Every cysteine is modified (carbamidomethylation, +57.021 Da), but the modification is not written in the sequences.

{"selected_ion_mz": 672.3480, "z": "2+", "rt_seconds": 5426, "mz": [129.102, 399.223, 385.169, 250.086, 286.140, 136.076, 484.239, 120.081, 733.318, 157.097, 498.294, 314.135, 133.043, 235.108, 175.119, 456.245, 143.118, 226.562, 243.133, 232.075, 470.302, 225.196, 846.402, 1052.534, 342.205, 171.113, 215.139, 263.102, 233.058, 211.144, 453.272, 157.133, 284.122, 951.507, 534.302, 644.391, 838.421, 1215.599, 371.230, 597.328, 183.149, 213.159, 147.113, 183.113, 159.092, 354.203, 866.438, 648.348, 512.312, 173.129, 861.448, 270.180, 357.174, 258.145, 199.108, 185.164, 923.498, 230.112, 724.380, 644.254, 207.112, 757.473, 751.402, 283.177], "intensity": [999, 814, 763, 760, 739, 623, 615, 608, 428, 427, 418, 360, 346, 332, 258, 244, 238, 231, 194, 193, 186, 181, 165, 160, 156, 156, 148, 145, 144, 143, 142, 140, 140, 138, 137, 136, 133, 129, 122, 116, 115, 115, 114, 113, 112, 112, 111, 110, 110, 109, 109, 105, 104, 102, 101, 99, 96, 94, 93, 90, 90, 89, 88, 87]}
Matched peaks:
250.09,y2
733.32,y7
846.40,y8
157.10,b2
286.14,b3
399.22,b4
498.29,b5
232.08,y2-H2O
129.10,a2
258.15,a3
371.23,a4
314.14,PTD internal
342.21,VEL internal
385.17,PTDA internal
484.24,PTDAV internal
133.04,immonium C(cam)
ID: GVELVIPTDAVCA (firm, 99%)
Elemental formula: C58H98N14O20S; Error: +0.9 ppm; Intensity explained: 49%; Source protein: Phosphoglycerate kinase (pgk, H9UA74); Location: 257-269; Taxon: Fervidobacterium pennivorans; Neutral mass: 1342.681 Da

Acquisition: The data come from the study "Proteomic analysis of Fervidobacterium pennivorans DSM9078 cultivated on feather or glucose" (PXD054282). Sample source (organism): Fervidobacterium pennivorans DSM 9078. Sample details: strain: DSM 9078; genome: CP003260. The peptides come from proteins digested with trypsin. The instrument used was Orbitrap Exploris 480.